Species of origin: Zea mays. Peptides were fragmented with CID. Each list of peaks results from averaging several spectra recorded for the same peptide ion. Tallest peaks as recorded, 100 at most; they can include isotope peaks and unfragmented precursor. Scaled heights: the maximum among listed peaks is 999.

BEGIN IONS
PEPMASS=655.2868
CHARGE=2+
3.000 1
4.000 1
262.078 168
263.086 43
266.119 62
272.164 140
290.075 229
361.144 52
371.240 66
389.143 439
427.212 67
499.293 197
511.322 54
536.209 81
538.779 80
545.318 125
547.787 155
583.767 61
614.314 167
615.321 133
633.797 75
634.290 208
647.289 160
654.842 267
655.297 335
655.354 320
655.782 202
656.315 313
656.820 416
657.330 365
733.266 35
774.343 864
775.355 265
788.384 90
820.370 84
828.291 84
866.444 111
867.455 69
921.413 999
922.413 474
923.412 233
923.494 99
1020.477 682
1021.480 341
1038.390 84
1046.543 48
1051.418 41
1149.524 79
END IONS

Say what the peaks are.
[(272.16, "y2"), (371.24, "y3"), (499.29, "y4"), (614.31, "y5"), (774.34, "y6"), (921.41, "y7"), (1020.48, "y8"), (1149.52, "y9"), (290.08, "b2"), (389.14, "b3"), (536.21, "b4"), (1038.39, "b8"), (262.08, "a2"), (361.14, "a3"), (263.09, "a2 isotope"), (615.32, "y5 isotope"), (775.36, "y6 isotope"), (922.41, "y7 isotope"), (923.41, "y7 2nd isotope"), (1021.48, "y8 isotope")]

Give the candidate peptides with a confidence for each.
C(+57.02)EVFC(+57.02)DQVPR (confidence 99%)